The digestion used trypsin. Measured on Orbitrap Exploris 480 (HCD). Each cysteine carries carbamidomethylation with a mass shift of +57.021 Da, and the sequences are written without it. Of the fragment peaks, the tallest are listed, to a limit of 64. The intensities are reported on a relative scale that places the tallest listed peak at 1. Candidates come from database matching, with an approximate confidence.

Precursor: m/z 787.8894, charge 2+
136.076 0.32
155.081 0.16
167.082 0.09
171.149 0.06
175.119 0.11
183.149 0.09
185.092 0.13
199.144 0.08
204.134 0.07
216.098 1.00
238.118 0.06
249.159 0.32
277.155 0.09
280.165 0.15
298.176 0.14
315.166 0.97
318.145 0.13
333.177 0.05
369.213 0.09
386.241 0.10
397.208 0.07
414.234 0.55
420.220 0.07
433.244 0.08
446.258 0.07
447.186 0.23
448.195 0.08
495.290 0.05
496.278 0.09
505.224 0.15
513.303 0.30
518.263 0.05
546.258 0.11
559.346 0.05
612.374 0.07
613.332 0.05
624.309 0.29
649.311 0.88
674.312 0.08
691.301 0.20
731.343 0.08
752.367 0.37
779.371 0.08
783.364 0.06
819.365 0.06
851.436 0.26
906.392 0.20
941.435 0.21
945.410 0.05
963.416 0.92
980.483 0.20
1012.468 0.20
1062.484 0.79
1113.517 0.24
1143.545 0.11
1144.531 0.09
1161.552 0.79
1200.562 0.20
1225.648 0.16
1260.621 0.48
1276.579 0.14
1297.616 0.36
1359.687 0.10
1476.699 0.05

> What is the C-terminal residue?
The residue is lysine (K).

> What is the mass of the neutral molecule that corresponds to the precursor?
1573.764 Da, the result of (m/z minus 1.00728) times 2.

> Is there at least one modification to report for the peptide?
No reportable modification.

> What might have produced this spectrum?
TNVVVVGSQWGDEGK
How sure: 99%

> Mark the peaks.
y2 at 204.134; y3 at 333.177; y5 at 505.224; y6 at 691.301; y7 at 819.365; y8 at 906.392; y9 at 963.416; y10 at 1062.484; y11 at 1161.552; y12 at 1260.621; y13 at 1359.687; b2 at 216.098; b3 at 315.166; b4 at 414.234; b5 at 513.303; b6 at 612.374; y9-H2O at 945.410; y11-H2O at 1143.545; y11-NH3 at 1144.531; b4-NH3 at 397.208; b5-H2O at 495.290; b5-NH3 at 496.278; a4 at 386.241; VV-CO internal at 171.149; VV internal at 199.144

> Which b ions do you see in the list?
b2, b3, b4, b5 and b6.

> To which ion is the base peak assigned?
Assignment for m/z 216.098: b2, i.e. the first 2 residues (TN), charge 1+.

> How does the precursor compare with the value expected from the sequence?
Expected m/z 787.8941; deviation -6.0 ppm.

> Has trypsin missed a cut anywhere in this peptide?
None present.